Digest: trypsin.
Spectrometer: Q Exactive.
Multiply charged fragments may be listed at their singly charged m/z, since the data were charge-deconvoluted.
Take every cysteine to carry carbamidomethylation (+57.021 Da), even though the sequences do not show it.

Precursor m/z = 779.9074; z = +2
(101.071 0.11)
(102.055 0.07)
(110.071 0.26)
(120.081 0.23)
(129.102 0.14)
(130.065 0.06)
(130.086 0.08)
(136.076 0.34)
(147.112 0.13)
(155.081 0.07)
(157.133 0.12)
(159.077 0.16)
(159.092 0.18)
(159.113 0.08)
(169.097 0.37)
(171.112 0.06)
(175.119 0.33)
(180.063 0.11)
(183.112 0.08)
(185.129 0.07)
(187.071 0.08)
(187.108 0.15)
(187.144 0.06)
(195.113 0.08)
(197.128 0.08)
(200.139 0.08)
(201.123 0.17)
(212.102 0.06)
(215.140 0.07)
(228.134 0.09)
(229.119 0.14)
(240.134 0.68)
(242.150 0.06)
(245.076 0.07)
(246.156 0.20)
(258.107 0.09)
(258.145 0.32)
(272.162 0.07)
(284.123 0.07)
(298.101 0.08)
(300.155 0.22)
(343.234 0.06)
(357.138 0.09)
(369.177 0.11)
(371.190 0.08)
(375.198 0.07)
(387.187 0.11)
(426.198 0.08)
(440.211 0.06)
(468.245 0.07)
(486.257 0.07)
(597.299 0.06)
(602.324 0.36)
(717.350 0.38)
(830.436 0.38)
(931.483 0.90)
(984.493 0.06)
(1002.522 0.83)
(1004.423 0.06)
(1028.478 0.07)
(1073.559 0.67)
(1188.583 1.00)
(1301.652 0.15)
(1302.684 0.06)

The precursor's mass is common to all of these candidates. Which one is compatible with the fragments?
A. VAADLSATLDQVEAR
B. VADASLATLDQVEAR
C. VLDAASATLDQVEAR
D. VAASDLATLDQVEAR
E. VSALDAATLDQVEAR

Answer: E

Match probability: 99%
What each peak is: [(175.119, "y1"), (246.156, "y2"), (375.198, "y3"), (602.324, "y5"), (717.350, "y6"), (830.436, "y7"), (931.483, "y8"), (1002.522, "y9"), (1073.559, "y10"), (1188.583, "y11"), (187.108, "b2"), (258.145, "b3"), (486.257, "b5"), (169.097, "b2-18"), (240.134, "b3-18"), (468.245, "b5-18"), (159.113, "a2"), (157.133, "int. AL-28"), (159.077, "int. SA"), (185.129, "int. AL"), (187.071, "int. DA"), (187.144, "int. TL-28"), (197.128, "int. TL-18"), (200.139, "int. QV-28"), (201.123, "int. LD-28"), (215.140, "int. TL"), (228.134, "int. QV"), (229.119, "int. LD"), (258.107, "int. DAA"), (272.162, "int. SAL"), (300.155, "int. ALD"), (371.190, "int. ALDA"), (387.187, "int. SALD"), (101.071, "immonium Q"), (102.055, "immonium E")]